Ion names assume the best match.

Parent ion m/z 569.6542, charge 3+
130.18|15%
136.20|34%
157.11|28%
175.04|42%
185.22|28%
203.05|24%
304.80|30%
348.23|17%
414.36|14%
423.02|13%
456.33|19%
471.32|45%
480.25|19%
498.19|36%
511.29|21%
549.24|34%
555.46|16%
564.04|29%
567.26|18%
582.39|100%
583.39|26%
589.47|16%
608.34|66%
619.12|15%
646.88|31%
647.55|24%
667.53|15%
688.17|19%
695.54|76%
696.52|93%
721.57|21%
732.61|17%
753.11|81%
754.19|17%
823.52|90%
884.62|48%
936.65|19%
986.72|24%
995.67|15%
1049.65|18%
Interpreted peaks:
* 157.11 = y1-18
* 175.04 = y1 or a2
* 185.22 = b2-18
* 203.05 = b2
* 348.23 = y6^2
* 480.25 = y4
* 564.04 = parent-18^3
* 567.26 = y5
* 589.47 = y10^2
* 646.88 = y11^2
* 695.54 = y6
* 696.52 = y12^2
* 753.11 = y13^2
* 823.52 = y7
* 884.62 = b8
* 936.65 = y8
* 1049.65 = y9
Candidate: TTLVDKLLQQSGTFR
Est. probability: 99%
Alternative assignments: nothing close
PTMs: none | Precursor error: +2.6 ppm | Explained intensity: 52% | Backbone bonds with an ion: 10 of 14

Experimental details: Sample species: Methylorubrum extorquens PA1. Sample details: strain: PA1; material: bacterial cells. Peptides were generated by digestion with trypsin. Precursors were fragmented using HCD; instrument: Orbitrap Fusion. Fragments were measured at unit resolution, so match them within 0.5 m/z.